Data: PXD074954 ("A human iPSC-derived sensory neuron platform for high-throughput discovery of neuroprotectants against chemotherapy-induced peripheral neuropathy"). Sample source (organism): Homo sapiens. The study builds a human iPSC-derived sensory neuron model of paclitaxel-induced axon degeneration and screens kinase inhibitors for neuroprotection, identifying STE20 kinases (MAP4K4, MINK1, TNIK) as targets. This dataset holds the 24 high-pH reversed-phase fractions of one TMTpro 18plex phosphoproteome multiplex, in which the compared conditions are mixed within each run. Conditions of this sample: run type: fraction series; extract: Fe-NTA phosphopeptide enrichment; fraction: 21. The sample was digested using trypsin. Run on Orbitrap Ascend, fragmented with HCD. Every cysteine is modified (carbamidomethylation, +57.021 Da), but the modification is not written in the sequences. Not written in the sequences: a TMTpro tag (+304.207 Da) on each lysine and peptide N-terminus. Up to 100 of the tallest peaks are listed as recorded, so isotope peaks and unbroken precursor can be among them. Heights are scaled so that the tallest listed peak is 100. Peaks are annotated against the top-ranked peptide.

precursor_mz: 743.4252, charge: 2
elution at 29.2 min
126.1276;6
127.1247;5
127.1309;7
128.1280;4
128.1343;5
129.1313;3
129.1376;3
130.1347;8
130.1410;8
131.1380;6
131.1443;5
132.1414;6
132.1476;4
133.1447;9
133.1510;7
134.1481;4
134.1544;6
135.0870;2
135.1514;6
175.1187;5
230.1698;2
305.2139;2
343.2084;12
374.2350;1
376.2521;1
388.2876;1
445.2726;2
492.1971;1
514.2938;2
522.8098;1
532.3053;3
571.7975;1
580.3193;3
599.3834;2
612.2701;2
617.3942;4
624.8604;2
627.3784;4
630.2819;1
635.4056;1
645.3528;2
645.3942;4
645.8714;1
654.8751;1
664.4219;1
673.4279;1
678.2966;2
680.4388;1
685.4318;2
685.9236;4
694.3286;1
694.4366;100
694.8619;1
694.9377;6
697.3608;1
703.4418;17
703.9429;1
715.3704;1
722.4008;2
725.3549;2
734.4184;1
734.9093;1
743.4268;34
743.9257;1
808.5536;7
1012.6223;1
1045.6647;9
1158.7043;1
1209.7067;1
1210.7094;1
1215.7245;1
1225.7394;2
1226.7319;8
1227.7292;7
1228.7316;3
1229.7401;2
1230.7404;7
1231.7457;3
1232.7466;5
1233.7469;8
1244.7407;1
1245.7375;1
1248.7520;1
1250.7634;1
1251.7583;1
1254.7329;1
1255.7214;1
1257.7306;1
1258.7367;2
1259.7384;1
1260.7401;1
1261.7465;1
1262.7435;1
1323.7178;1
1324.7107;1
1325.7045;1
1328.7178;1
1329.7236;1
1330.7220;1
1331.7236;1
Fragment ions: 126.1276 reporter, 127.1247 reporter, 127.1309 reporter, 128.1280 reporter, 128.1343 reporter, 129.1313 reporter, 129.1376 reporter, 130.1347 reporter, 130.1410 reporter, 131.1380 reporter, 131.1443 reporter, 132.1414 reporter, 132.1476 reporter, 133.1447 reporter, 133.1510 reporter, 134.1481 reporter, 134.1544 reporter, 135.1514 reporter, 175.1187 y1, 305.2139 cleaved tag, 343.2084 y3, 376.2521 b1, 492.1971 y4-H2O, 580.3193 y6-H3PO4, 678.2966 y6, 694.4366 prec-H3PO4²⁺, 694.9377 prec-H3PO4²⁺+i, 734.4184 prec-H2O²⁺, 734.9093 prec-NH3²⁺, 743.4268 prec²⁺, 743.9257 prec²⁺+i, 808.5536 b2, 1012.6223 y7-H3PO4, 1045.6647 b5-H3PO4
Possible sequences: {"AKPAS[Phospho]PAR": "very high, 98%"}
Theoretical neutral mass: 1484.8362 Da
Share of listed intensity explained: 66%
Cleavages seen: 4 of 7
Neutral mass: 1484.836 Da
Order taken from the database: P3-S5, P6-A7